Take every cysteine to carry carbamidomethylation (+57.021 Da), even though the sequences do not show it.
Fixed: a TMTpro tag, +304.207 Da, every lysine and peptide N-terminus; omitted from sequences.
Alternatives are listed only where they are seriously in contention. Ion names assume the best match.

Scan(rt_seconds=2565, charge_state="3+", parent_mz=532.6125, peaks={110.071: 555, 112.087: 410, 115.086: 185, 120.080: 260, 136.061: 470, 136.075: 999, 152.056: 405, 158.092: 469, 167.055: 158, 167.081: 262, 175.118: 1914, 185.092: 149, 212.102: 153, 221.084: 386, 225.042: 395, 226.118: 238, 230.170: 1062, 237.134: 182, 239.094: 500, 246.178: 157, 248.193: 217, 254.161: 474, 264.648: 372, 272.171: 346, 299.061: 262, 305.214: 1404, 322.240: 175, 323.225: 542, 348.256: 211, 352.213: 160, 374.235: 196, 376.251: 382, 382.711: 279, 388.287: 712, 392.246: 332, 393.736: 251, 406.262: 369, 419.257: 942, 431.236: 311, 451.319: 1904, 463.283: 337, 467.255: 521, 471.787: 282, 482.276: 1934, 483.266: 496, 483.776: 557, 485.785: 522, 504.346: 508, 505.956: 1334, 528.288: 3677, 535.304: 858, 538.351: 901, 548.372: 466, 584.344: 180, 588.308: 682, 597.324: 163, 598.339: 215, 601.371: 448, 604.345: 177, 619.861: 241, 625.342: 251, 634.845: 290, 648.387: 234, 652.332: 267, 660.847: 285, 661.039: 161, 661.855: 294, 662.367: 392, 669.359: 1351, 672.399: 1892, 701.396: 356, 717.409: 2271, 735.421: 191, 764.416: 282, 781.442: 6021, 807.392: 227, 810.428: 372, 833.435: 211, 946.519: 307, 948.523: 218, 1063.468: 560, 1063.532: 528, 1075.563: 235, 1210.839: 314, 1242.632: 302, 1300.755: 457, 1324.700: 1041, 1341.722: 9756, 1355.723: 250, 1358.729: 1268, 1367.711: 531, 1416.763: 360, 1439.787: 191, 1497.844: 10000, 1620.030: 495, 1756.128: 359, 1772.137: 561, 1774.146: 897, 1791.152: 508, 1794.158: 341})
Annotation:
m/z 175.118: y1+
m/z 431.236: y5+
m/z 528.288: y6+
m/z 264.648: y6++
m/z 781.442: y8+
m/z 406.262: b1+
m/z 535.304: b2+
m/z 648.387: b3+
m/z 158.092: y1-NH3+
m/z 764.416: y8-NH3+
m/z 382.711: y8-NH3++
m/z 482.276: y10-H3PO4++
m/z 717.409: b4-H3PO4+
m/z 485.785: b6-H3PO4++
m/z 598.339: b9-H3PO4++
m/z 662.367: b11-H3PO4++
m/z 226.118: int(PGA)
m/z 112.087: imm(R-NH3)
m/z 305.214: whole tag
Best candidate: TELS[Phospho]PRPGAAGR - very high, 99%
Modifications: phosphorylation on S4
Elemental formula: C58[13C]7H112N19[15N]2O23P
Mass error: +0.2 ppm
Matched intensity: 28%
Bond coverage: 7 of 11
Protein: Translation initiation factor eIF2B subunit delta (Eif2b4, Q61749)
Species: Mus musculus
Neutral mass: 1594.816 Da
Stretches of unproven order: P5-R6, G8-G11

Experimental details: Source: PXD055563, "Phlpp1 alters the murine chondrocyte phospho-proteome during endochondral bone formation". Organism(s): Mus musculus. Recorded for this sample: material: chondrocytes; extract: phosphopeptide enriched (Fe-NTA); fraction: 03. The peptides result from digestion with trypsin. Spectra from Orbitrap Fusion Lumos.